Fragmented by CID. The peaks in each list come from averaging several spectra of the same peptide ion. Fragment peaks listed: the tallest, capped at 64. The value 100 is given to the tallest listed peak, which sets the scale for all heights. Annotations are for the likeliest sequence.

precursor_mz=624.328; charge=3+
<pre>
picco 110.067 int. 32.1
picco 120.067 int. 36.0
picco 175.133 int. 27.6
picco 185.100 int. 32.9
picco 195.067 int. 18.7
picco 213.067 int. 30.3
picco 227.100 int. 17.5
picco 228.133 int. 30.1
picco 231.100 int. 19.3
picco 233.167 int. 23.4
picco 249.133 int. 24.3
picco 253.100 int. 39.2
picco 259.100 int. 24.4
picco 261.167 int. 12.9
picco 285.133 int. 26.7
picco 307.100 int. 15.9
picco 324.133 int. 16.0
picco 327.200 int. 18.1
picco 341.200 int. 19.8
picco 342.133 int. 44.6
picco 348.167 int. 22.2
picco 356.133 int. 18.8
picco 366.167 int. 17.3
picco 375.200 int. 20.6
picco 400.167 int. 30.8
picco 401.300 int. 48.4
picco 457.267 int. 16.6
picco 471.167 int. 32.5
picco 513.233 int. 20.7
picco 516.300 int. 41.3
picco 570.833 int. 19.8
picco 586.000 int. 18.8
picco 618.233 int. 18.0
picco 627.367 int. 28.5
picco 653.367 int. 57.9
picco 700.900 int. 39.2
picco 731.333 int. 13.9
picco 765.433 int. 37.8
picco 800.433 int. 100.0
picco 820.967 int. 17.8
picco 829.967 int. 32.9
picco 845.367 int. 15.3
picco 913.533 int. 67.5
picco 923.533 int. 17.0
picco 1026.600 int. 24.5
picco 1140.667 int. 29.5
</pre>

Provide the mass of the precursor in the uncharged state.
It is 1869.962 Da, since (m/z − 1.00728) × 3 gives that value.

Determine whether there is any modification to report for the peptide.
No reportable modification.

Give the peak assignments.
* 800.433 = y6
* 913.533 = y7
* 653.367 = y5
* 401.300 = y3
* 342.133 = b3
* 516.300 = y4
* 700.900 = y11^2
* 765.433 = y12^2
* 829.967 = y13^2
* 471.167 = b4
* 400.167 = internal FHD
* 228.133 = internal LN
* 1140.667 = y9
* 627.367 = y10^2
* 285.133 = internal FH
* 1026.600 = y8
* 375.200 = internal FLN
* 570.833 = y9^2
* 327.200 = y5^2
* 618.233 = b5
* 820.967 = y13-H2O^2
* 227.100 = internal PE
* 457.267 = y7^2
* 845.367 = b7
* 731.333 = b6

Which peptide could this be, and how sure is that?
DPEEFLNILFHDILR (0.99)

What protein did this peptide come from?
Ubiquitin carboxyl-terminal hydrolase CYLD (Cyld, Q66H62), residues 678 to 692.

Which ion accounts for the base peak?
That's y6 at m/z 800.433, in other words the last 6 residues (FHDILR), charge 1+.